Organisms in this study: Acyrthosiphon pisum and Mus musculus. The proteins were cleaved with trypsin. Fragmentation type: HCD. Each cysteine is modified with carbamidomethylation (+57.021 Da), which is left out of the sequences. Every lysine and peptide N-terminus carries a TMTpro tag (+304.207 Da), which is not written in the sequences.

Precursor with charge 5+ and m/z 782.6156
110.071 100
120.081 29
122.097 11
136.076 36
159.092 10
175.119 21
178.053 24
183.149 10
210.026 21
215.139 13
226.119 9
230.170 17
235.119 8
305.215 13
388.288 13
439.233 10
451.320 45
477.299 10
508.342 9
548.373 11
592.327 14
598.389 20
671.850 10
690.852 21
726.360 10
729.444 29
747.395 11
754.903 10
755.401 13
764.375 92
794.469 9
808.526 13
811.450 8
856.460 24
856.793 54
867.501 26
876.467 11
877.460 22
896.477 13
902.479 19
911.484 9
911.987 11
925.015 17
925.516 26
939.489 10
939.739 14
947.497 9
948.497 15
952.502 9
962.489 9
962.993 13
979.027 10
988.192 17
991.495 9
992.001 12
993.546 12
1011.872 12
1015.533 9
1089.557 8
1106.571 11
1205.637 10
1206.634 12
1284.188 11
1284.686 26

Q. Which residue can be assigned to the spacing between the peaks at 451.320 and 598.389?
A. Observed 147.069, residue mass 147.068, matched to phenylalanine (F).

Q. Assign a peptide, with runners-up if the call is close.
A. TADGDLAGTVHPQLQDHDFEPLRPGEPIFK
ID confidence: 0.99

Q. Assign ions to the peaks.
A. y1 +K = 451.320 | y2 +F = 598.389 | y4 +PI = 808.526 | y10²⁺ = 729.444 | y12²⁺ +FE = 867.501 | y13²⁺ +D = 925.015 | y14²⁺ +H = 993.546 | y19²⁺ = 1284.188 | y19³⁺ = 856.460 | b2 +TA = 477.299 | b3 +D = 592.327 | b5 +GD = 764.375 | b6 +L = 877.460 | b7 +A = 948.497 | b9 +GT = 1106.571 | b10 +V = 1205.637 | b11²⁺ +H = 671.850 | b16²⁺ = 962.489 | b25³⁺ = 991.495 | internal-PQ = 226.119 | internal-HP = 235.119 | imm(H) = 110.071 | imm(F) = 120.081 | cleaved tag = 305.215 | y19³⁺ 13C = 856.793 | y13²⁺ 13C = 925.516 | b16²⁺ 13C = 962.993 | b10 13C = 1206.634 | y19²⁺ 13C = 1284.686

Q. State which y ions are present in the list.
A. y1, y2, y4, y10, y12, y13, y14 and y19.

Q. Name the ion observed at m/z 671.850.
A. m/z 671.850 = b11²⁺; the first 11 residues (TADGDLAGTVH), charge 2+.